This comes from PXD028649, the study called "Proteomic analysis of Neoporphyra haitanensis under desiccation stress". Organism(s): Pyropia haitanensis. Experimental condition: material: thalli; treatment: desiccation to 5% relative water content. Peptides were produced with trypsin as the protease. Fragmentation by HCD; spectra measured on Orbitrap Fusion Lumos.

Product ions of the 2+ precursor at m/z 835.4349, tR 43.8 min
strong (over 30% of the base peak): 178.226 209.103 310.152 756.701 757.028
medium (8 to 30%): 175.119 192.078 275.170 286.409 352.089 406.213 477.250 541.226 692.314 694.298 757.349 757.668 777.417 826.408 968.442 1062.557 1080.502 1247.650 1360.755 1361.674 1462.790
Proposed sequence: AHTLSAEGEALIAMAGK
Estimated confidence: 90%
Lower-ranked matches: none
Modified residues: none
Molecular formula: C71H120N20O24S
Calculated mass: 1668.8505 Da
Share of listed intensity explained: 30%
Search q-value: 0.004
Protein: Uncharacterized protein (I4F81_008470, A0ACC3C7U9)
Location: 239-255
Stretches of unproven order: A1-H2, S5-I12, A15-K17
Peak annotations: 209.103 (b2+), 275.170 (y3+), 310.152 (b3+), 406.213 (y4+), 477.250 (y5+), 1247.650 (y13+)